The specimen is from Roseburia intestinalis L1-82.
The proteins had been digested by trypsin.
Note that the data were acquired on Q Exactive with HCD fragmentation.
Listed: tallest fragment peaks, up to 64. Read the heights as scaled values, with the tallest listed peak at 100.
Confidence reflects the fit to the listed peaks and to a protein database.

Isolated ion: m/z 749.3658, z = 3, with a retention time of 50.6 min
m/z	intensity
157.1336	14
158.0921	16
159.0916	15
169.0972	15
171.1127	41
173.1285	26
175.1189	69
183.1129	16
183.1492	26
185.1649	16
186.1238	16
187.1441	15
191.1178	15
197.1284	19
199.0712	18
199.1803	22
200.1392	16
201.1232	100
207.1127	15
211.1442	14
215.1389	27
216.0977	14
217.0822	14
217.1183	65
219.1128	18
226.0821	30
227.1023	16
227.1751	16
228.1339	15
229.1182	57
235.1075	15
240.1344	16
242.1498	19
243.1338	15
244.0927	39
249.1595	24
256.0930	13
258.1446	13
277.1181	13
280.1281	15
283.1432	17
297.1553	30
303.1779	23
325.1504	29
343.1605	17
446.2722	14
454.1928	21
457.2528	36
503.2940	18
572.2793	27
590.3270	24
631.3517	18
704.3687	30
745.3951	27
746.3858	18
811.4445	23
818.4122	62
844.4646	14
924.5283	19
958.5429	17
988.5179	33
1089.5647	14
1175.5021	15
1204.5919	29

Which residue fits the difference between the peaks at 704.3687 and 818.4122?
They sit 114.0435 apart, and that matches asparagine (N) (residue mass 114.0429).

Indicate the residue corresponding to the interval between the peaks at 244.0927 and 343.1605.
gap=99.0678; residue=valine (V); residue mass=99.0684

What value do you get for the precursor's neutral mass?
2245.076 Da, i.e. (m/z − 1.00728) × 3.

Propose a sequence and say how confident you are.
ENVEFFYIDTGLNNSSIQR
Confidence in the match: very strong

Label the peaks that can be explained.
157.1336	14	unassigned
158.0921	16	y1-NH3
159.0916	15	unassigned
169.0972	15	unassigned
171.1127	41	unassigned
173.1285	26	unassigned
175.1189	69	y1
183.1129	16	unassigned
183.1492	26	unassigned
185.1649	16	unassigned
186.1238	16	unassigned
187.1441	15	unassigned
191.1178	15	unassigned
197.1284	19	unassigned
199.0712	18	unassigned
199.1803	22	unassigned
200.1392	16	unassigned
201.1232	100	unassigned
207.1127	15	unassigned
211.1442	14	unassigned
215.1389	27	unassigned
216.0977	14	a2
217.0822	14	unassigned
217.1183	65	unassigned
219.1128	18	unassigned
226.0821	30	b2-H2O
227.1023	16	unassigned
227.1751	16	unassigned
228.1339	15	unassigned
229.1182	57	unassigned
235.1075	15	unassigned
240.1344	16	unassigned
242.1498	19	unassigned
243.1338	15	unassigned
244.0927	39	b2
249.1595	24	unassigned
256.0930	13	unassigned
258.1446	13	unassigned
277.1181	13	unassigned
280.1281	15	unassigned
283.1432	17	unassigned
297.1553	30	unassigned
303.1779	23	y2
325.1504	29	b3-H2O
343.1605	17	b3
446.2722	14	unassigned
454.1928	21	b4-H2O
457.2528	36	unassigned
503.2940	18	y4
572.2793	27	unassigned
590.3270	24	y5
631.3517	18	unassigned
704.3687	30	y6
745.3951	27	unassigned
746.3858	18	unassigned
811.4445	23	unassigned
818.4122	62	y7
844.4646	14	unassigned
924.5283	19	unassigned
958.5429	17	unassigned
988.5179	33	y9
1089.5647	14	y10
1175.5021	15	unassigned
1204.5919	29	y11
Apparently also in the isolation window: DIMETYGHLDILVNNAGITR (3+), giving b2 229.1182, y4 446.2722, y6 631.3517, y7 745.3951, y8 844.4646, b10 1175.5021